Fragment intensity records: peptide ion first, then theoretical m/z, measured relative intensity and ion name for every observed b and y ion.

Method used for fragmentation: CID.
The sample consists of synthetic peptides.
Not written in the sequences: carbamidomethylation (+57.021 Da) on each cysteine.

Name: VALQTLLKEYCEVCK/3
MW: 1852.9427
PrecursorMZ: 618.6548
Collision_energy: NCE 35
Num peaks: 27
284.20 4 b3
307.14 2 y2
406.21 2 y3
412.26 3 b4
429.68 3 y6 2+
434.29 5 b8 2+
498.81 6 b9 2+
513.30 4 b5
535.25 5 y4
558.25 14 y8 2+
580.34 3 b10 2+
626.39 2 b6
660.36 2 b11 2+
671.33 11 y10 2+
695.29 11 y5
721.85 48 y11 2+
724.88 2 b12 2+
739.47 5 b7
774.41 2 b13 2+
785.88 42 y12 2+
842.43 100 y13 2+
854.43 3 b14 2+
858.35 6 y6
867.57 2 b8
877.94 39 y14 2+
987.39 7 y7
996.61 4 b9

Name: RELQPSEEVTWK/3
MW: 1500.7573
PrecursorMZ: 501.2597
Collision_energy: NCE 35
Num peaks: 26
147.11 1 y1
264.15 20 b4 2+
286.15 4 b2
312.68 5 b5 2+
331.68 2 y5 2+
333.19 21 y2
356.19 31 b6 2+
396.20 2 y6 2+
399.24 15 b3
420.71 5 b7 2+
434.24 18 y3
485.24 22 b8 2+
488.24 100 y8 2+
527.29 77 b4
533.31 12 y4
534.77 18 b9 2+
585.29 13 b10 2+
624.35 1 b5
662.35 19 y5
673.34 3 y11 2+
678.33 7 b11 2+
711.38 4 b6
791.39 24 y6
840.42 2 b7
878.43 2 y7
975.48 15 y8

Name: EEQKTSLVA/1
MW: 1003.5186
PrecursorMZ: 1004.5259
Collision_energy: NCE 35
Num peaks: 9
387.15 2 b3
515.25 3 b4
616.29 7 b5
618.38 6 y6
703.33 7 b6
746.44 11 y7
816.41 46 b7
875.48 2 y8
915.48 100 b8

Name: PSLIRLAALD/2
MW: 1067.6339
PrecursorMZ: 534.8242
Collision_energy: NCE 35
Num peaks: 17
185.09 17 b2
247.13 17 y2
298.18 6 b3
318.17 11 y3
376.24 17 b7 2+
411.76 72 b8 2+
468.31 83 b9 2+
502.29 6 y5
567.36 17 b5
658.39 33 y6
680.45 17 b6
751.48 67 b7
771.47 28 y7
822.52 100 b8
884.56 28 y8
935.60 11 b9
971.59 17 y9

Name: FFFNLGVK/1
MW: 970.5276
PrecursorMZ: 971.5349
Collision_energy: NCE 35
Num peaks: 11
295.14 10 b2
303.20 21 y3
416.29 48 y4
442.21 10 b3
530.33 59 y5
556.26 31 b4
669.34 83 b5
677.40 97 y6
726.36 48 b6
824.47 21 y7
825.43 100 b7

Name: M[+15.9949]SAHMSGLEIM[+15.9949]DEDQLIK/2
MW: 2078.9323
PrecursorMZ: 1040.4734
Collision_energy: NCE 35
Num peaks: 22
443.17 11 b4
480.70 2 b9 2+
501.34 5 y4
537.24 5 b10 2+
574.21 23 b5
610.76 59 b11 2+
718.26 20 b7
732.79 5 b13 2+
790.31 7 b14 2+
819.39 7 y14 2+
854.34 5 b15 2+
887.92 9 y15 2+
910.88 5 b16 2+
960.39 7 b9
966.96 11 y17 2+
967.42 11 b17 2+
1007.47 100 y8
1073.48 93 b10
1362.68 39 y11
1506.74 20 y13
1637.78 20 y14
1933.83 2 b17

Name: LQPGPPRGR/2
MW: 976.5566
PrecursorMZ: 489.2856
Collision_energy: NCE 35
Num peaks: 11
175.12 2 y1
242.15 6 b2
291.68 2 y5 2+
320.19 3 y6 2+
339.20 1 b3
368.71 100 y7 2+
432.74 2 y8 2+
582.35 3 y5
639.37 3 y6
736.42 25 y7
803.45 2 b8

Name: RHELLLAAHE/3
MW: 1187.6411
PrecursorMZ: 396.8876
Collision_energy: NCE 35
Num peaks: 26
148.06 9 y1
212.11 11 b3 2+
214.10 2 y4 2+
268.65 51 b4 2+
270.64 28 y5 2+
285.12 9 y2
294.17 12 b2
325.19 83 b5 2+
327.18 13 y6 2+
356.16 22 y3
381.73 31 b6 2+
383.73 5 y7 2+
417.25 20 b7 2+
423.21 21 b3
427.19 78 y4
448.25 1 y8 2+
452.77 4 b8 2+
516.78 1 y9 2+
521.30 16 b9 2+
536.29 72 b4
540.28 100 y5
649.38 47 b5
653.36 28 y6
762.46 2 b6
766.45 2 y7
904.54 1 b8

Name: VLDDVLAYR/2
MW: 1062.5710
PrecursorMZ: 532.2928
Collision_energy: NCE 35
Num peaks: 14
175.12 2 y1
213.16 18 b2
328.19 6 b3
338.18 15 y2
409.22 27 y3
443.21 11 b4
522.30 29 y4
542.28 14 b5
621.37 9 y5
655.37 14 b6
726.40 9 b7
736.40 9 y6
851.43 100 y7
889.47 4 b8

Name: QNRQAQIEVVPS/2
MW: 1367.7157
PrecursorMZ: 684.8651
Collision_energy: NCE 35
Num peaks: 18
203.10 11 y2
302.17 8 y3
399.21 1 b3
484.75 7 b8 2+
527.27 9 b4
530.28 2 y5
534.28 57 b9 2+
563.81 1 y10 2+
583.82 100 b10 2+
598.31 3 b5
620.84 2 y11 2+
632.34 12 b11 2+
643.37 2 y6
726.36 2 b6
839.45 7 b7
968.49 3 b8
1067.56 19 b9
1166.63 72 b10

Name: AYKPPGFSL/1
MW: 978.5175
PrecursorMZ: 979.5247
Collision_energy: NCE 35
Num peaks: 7
460.26 1 b4
520.28 5 y5
614.33 2 b6
617.33 100 y6
745.42 10 y7
761.40 5 b7
848.43 4 b8

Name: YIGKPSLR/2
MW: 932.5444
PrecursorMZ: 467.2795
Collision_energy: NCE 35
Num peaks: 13
175.12 5 y1
277.15 14 b2
280.17 1 b5 2+
288.20 2 y2
329.21 18 y6 2+
334.18 4 b3
375.24 2 y3
385.75 16 y7 2+
472.29 43 y4
559.32 1 b5
600.38 4 y5
657.40 100 y6
759.44 2 b7

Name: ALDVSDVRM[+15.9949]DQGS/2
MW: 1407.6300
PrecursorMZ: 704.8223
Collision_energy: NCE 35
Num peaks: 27
291.13 5 y3
300.16 33 b3
355.15 8 y6 2+
399.22 28 b4
406.16 4 y4
462.20 4 y8 2+
486.26 20 b5
502.25 6 b9 2+
505.71 10 y9 2+
553.19 15 y5
555.25 20 y10 2+
559.76 16 b10 2+
601.28 27 b6
612.76 38 y11 2+
623.79 100 b11 2+
652.30 96 b12 2+
669.30 10 y12 2+
709.29 1 y6
808.36 29 y7
856.45 21 b8
923.39 46 y8
1003.49 14 b9
1010.42 99 y9
1109.49 15 y10
1118.51 28 b10
1224.52 19 y11
1246.57 5 b11